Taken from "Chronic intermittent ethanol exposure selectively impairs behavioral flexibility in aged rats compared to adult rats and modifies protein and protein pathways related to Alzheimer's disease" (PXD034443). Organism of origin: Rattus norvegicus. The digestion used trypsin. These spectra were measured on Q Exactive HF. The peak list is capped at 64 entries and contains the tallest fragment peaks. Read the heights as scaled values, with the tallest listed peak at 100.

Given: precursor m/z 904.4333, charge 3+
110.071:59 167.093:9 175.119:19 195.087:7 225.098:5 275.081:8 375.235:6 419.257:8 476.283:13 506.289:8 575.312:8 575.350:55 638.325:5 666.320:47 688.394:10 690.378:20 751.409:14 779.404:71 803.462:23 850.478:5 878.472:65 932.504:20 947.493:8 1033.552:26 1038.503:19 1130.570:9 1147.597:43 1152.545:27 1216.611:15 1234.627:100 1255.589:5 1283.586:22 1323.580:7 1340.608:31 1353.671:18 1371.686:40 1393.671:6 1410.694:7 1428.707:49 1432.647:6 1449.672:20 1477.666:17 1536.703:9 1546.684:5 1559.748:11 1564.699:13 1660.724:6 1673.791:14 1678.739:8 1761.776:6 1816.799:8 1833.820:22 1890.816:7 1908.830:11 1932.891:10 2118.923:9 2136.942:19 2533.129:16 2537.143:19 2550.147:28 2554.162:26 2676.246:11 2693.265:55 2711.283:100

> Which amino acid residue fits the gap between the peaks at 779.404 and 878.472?
The observed gap, 99.068, agrees with the residue mass of valine (V), 99.068.

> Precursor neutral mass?
A neutral mass of 2710.278 Da follows from (m/z − 1.00728) × 3.

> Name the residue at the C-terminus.
R (arginine).

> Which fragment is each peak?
{"175.119": "y1", "375.235": "y3", "476.283": "y4", "575.350": "y5", "690.378": "y6", "803.462": "y7", "932.504": "y8", "1033.552": "y9", "1147.597": "y10", "1234.627": "y11", "1371.686": "y12", "1428.707": "y13", "1559.748": "y14", "1673.791": "y15", "1833.820": "y16", "1932.891": "y17", "419.257": "b1", "506.289": "b2", "666.320": "b3", "779.404": "b4", "878.472": "b5", "1038.503": "b6", "1152.545": "b7", "1283.586": "b8", "1340.608": "b9", "1477.666": "b10", "1564.699": "b11", "1678.739": "b12", "1908.830": "b14", "2136.942": "b16", "1130.570": "y10-NH3", "1216.611": "y11-H2O", "1353.671": "y12-H2O", "1410.694": "y13-H2O", "1816.799": "y16-NH3", "1323.580": "b9-NH3", "1546.684": "b11-H2O", "1660.724": "b12-H2O", "1761.776": "b13-H2O", "1890.816": "b14-H2O", "2118.923": "b16-H2O", "638.325": "a3", "751.409": "a4", "850.478": "a5", "1255.589": "a8", "1449.672": "a10", "1536.703": "a11", "2711.283": "prec", "167.093": "internal GH-CO", "195.087": "internal GH", "225.098": "internal HS", "275.081": "internal C[+57.0215]N", "110.071": "imm H"}

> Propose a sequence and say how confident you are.
1. [+304.2071]-NSC[+57.0215]IVC[+57.0215]NMGHSNTEIDVTSLR, 99%

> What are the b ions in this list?
b1, b2, b3, b4, b5, b6, b7, b8, b9, b10, b11, b12, b14 and b16.

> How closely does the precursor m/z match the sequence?
The calculated m/z comes out at 904.4339, for an error of -0.6 ppm.